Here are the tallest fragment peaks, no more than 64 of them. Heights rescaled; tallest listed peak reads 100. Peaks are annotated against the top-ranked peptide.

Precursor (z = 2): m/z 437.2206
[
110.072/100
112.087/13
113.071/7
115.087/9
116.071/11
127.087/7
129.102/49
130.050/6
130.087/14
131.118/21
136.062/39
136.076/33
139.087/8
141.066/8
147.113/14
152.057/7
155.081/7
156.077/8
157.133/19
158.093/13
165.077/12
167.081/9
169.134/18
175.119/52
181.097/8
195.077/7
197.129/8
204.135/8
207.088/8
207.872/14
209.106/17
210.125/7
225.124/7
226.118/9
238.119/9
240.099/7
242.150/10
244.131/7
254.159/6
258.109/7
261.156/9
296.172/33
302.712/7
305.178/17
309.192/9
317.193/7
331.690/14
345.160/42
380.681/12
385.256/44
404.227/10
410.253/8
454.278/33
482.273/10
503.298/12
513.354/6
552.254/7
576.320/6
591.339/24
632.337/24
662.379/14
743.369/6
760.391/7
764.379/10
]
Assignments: 175.119 is y_1; 385.256 is y_3; 552.254 is y_4; 345.160 is y_5^2; 380.681 is y_6^2; 158.093 is y_1-17; 454.278 is y_4-98; 591.339 is y_5-98; 296.172 is y_5-98^2; 662.379 is y_6-98; 331.690 is y_6-98^2; 157.133 is a_2; 110.072 is immonium H; 112.087 is immonium R-17
Proposed sequence: IAHS(ph)PLR
Confidence: 50%
Not ruled out: LAHS(ph)PLR (50%)

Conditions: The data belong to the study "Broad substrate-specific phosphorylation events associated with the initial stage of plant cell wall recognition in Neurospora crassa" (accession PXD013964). Material from Neurospora crassa was analysed. The peptides come from proteins digested with trypsin. Run on Q Exactive.